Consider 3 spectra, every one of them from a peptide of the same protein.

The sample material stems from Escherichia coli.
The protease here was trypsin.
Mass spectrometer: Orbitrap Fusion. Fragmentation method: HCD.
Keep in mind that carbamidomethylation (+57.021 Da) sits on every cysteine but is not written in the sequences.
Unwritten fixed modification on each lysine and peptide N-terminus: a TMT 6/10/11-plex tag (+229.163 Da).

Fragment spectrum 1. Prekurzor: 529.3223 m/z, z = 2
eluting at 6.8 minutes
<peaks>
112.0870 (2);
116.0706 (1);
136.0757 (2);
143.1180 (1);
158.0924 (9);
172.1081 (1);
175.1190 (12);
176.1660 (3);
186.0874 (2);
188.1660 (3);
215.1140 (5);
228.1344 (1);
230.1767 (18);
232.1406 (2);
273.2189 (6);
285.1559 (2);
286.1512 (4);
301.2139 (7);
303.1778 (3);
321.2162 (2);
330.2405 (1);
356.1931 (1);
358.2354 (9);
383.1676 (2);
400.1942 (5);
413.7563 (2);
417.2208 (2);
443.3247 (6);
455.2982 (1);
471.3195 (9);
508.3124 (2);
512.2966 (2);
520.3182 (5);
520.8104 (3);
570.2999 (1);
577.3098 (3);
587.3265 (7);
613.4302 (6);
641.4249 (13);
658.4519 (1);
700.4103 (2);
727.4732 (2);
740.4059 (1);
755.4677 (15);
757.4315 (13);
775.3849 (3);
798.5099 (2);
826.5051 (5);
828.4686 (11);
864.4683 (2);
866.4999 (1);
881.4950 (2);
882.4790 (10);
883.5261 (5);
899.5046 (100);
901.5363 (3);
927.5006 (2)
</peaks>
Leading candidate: AGIGINAGR
Est. probability: 99%
Labelled peaks: 175.1190 (y1 +R) | 232.1406 (y2 +G) | 303.1778 (y3 +A) | 417.2208 (y4 +N) | 587.3265 (y6 +GI) | 700.4103 (y7 +I) | 757.4315 (y8 +G) | 641.4249 (b5) | 755.4677 (b6 +N) | 826.5051 (b7 +A) | 883.5261 (b8 +G) | 158.0924 (y1-NH3) | 215.1140 (y2-NH3) | 286.1512 (y3-NH3) | 400.1942 (y4-NH3) | 570.2999 (y6-NH3) | 740.4059 (y8-NH3) | 866.4999 (b8-NH3) | 798.5099 (a7) | 520.3182 (precursor-H2O 2+) | 520.8104 (precursor-NH3 2+) | 228.1344 (int GIG) | 285.1559 (int GIN) | 356.1931 (int GINA) | 112.0870 (immonium R-NH3)

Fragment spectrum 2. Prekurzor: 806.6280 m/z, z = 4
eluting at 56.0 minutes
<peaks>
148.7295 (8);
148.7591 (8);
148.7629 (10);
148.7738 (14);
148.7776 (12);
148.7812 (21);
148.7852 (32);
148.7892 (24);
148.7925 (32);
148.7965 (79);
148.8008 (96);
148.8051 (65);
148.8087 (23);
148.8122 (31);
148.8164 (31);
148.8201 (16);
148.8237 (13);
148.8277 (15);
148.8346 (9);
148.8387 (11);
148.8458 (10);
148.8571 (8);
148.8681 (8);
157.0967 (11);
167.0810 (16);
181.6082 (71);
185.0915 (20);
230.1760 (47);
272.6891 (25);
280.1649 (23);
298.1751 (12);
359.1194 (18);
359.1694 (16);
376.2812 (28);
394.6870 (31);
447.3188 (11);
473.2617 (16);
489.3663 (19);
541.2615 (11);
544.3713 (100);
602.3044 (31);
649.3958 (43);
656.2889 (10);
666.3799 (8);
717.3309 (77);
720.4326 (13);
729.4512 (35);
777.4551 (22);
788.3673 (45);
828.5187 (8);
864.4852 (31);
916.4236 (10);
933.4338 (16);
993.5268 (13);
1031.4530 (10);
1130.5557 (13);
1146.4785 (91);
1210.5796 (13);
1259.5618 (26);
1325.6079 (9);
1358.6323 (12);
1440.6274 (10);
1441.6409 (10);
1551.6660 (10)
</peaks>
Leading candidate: DGAEDAQDDLVPSIQDDGCESGACKI
Est. probability: 99%
Labelled peaks: 489.3663 (y2 +KI) | 649.3958 (y3 +C) | 720.4326 (y4 +A) | 777.4551 (y5 +G) | 864.4852 (y6 +S) | 993.5268 (y7 +E) | 1210.5796 (y9 +GC) | 1325.6079 (y10 +D) | 1440.6274 (y11 +D) | 933.4338 (y15 2+) | 473.2617 (b3 +DGA) | 602.3044 (b4 +E) | 717.3309 (b5 +D) | 788.3673 (b6 +A) | 916.4236 (b7 +Q) | 1031.4530 (b8 +D) | 1146.4785 (b9 +D) | 1259.5618 (b10 +L) | 1358.6323 (b11 +V) | 1551.6660 (y12-NH3) | 280.1649 (int PSI-H2O) | 298.1751 (int PSI) | 359.1194 (int QDD) | 541.2615 (int PSIQD) | 656.2889 (int PSIQDD) | 1441.6409 (y11 isotope)

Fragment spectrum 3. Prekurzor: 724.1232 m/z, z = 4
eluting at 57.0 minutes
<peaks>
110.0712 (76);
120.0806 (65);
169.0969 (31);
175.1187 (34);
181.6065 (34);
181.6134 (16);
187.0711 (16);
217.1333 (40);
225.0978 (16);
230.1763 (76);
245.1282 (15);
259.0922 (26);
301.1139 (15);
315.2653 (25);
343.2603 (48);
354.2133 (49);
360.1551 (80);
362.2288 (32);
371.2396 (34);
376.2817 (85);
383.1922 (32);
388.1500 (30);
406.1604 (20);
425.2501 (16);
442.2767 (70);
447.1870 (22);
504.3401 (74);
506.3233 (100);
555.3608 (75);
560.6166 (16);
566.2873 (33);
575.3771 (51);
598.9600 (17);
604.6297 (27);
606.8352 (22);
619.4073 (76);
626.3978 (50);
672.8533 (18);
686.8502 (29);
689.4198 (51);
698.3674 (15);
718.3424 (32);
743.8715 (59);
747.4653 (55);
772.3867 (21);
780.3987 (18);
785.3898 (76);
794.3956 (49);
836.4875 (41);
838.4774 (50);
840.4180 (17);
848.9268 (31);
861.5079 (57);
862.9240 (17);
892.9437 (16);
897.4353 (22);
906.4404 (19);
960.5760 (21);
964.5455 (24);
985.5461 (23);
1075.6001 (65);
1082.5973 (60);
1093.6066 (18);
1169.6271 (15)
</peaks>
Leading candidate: IYIQNVDHCNTHSPFDPAIAPVR
Est. probability: 99%
Labelled peaks: 175.1187 (y1 +R) | 371.2396 (y3 +PV) | 442.2767 (y4 +A) | 555.3608 (y5 +I) | 626.3978 (y6 +A) | 362.2288 (y7 2+ +P) | 838.4774 (y8 +D) | 985.5461 (y9 +F) | 1082.5973 (y10 +P) | 1169.6271 (y11 +S) | 343.2603 (b1 +I) | 506.3233 (b2 +Y) | 619.4073 (b3 +I) | 747.4653 (b4 +Q) | 861.5079 (b5 +N) | 960.5760 (b6 +V) | 1075.6001 (b7 +D) | 606.8352 (b8 2+ +H) | 686.8502 (b9 2+ +C) | 743.8715 (b10 2+ +N) | 794.3956 (b11 2+ +T) | 862.9240 (b12 2+ +H) | 906.4404 (b13 2+ +S) | 604.6297 (b13 3+) | 354.2133 (y3-NH3) | 425.2501 (y4-NH3) | 785.3898 (b11-H2O 2+) | 897.4353 (b13-H2O 2+) | 315.2653 (a1) | 169.0969 (int PA) | 217.1333 (int PF-CO) | 225.0978 (int HS) | 245.1282 (int PF) | 360.1551 (int PFD) | 447.1870 (int SPFD) | 110.0712 (immonium H) | 120.0806 (immonium F)

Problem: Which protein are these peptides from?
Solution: Ribonucleoside-diphosphate reductase 1 subunit alpha (nrdA, P00452).

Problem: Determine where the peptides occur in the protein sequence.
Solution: AGIGINAGR (252-260), IYIQNVDHCNTHSPFDPAIAPVR (412-434), DGAEDAQDDLVPSIQDDGCESGACKI (736-761).

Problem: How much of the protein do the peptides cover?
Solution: Coverage: 58 of 761 residues, 8%.